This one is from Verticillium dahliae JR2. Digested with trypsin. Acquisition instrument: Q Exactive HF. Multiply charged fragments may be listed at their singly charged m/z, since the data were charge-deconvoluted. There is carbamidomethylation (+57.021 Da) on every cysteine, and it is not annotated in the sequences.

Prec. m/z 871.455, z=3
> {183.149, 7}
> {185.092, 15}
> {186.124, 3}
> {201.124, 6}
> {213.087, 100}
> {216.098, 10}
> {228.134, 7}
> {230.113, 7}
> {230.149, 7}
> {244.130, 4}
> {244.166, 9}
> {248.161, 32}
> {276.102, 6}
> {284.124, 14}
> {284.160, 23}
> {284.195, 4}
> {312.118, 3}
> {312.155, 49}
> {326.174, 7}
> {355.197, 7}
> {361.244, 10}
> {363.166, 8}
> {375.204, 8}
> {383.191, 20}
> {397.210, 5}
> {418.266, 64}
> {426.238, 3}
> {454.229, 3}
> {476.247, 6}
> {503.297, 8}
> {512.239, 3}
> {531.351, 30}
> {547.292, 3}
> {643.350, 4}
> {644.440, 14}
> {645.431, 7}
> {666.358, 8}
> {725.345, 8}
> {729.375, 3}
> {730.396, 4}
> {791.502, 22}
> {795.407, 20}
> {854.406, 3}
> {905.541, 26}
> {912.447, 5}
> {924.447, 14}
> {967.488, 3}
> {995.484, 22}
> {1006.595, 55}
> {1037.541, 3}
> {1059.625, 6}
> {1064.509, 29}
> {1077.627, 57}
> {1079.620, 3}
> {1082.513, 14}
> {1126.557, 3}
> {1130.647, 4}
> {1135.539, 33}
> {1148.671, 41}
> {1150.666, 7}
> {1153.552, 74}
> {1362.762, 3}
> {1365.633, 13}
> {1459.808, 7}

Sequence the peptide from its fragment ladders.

The neutral mass calculated from the precursor m/z 871.455 and charge 3+ is 2611.343 Da.

y series, read from the C-terminus, starting from water plus a proton (19.018):
y2 248.161: +229.143 = a gap consistent with K + T
y3 361.244: +113.083 = L/I
y4 418.266: +57.022 = G
y5 531.351: +113.085 = L/I
y6 644.440: +113.089 = L/I
y7 791.502: +147.062 = F
y8 905.541: +114.039 = N
y9 1006.595: +101.054 = T
y10 1077.627: +71.032 = A
y11 1148.671: +71.044 = A
y13 1362.762: +214.091 = a gap consistent with D + V
y14 1459.808: +97.046 = P
Gap between the last y ion and the whole peptide (MH+): 1152.54 = an open gap

The b ladder begins at 1.007 (a proton) and is read from the N-terminus:
b ion 503.297: +502.290 = an open gap
b ion 666.358: +163.061 = Y
b ion 795.407: +129.049 = E
b ion 924.447: +129.040 = E
b ion 995.484: +71.037 = A
b ion 1082.513: +87.029 = S
b ion 1153.552: +71.039 = A
b ion 1365.633: +212.081 = a gap consistent with D + P

b 1365.633 plus y 1362.762 differs from the neutral mass plus two protons by 115.04 = D
b 1365.633 plus y 1148.671 differs from the neutral mass plus two protons by 99.05 = V

Together the steps give [gap 502.290]YEEASAPDVAATNFLLGL[gap 229.143], with each open stretch written as its mass. Leu and Ile weigh the same, so both are written L.

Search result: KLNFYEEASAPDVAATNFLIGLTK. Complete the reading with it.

Gap 502.290 -> KLNF (502.290)
Gap 229.143 -> TK (229.143)
The peptide's calculated mass is 2611.353 Da.

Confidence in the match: 0.99
Peak identities:
PD-CO internal: 185.092
y_4-NH3++: 201.124
PD internal: 213.087
TN internal: 216.098
LN internal: 228.134
ASA internal: 230.113
y_2-H2O: 230.149
AAT internal: 244.130
y_2: 248.161
APD internal: 284.124
LIG internal: 284.195
PDV internal: 312.155
y_3: 361.244
TNF internal: 363.166
LNF internal: 375.204
APDV internal: 383.191
y_4: 418.266
PDVAA internal: 454.229
TNFL internal: 476.247
b_4: 503.297
y_5: 531.351
y_6: 644.440
b_5: 666.358
y_7: 791.502
b_6: 795.407
b_16++: 854.406
y_8: 905.541
b_7: 924.447
a_8: 967.488
b_8: 995.484
y_9: 1006.595
y_10-H2O: 1059.625
b_9-H2O: 1064.509
y_10: 1077.627
b_9: 1082.513
b_21++: 1126.557
y_11-H2O: 1130.647
b_10-H2O: 1135.539
y_11: 1148.671
b_10: 1153.552
y_13: 1362.762
b_12: 1365.633
y_14: 1459.808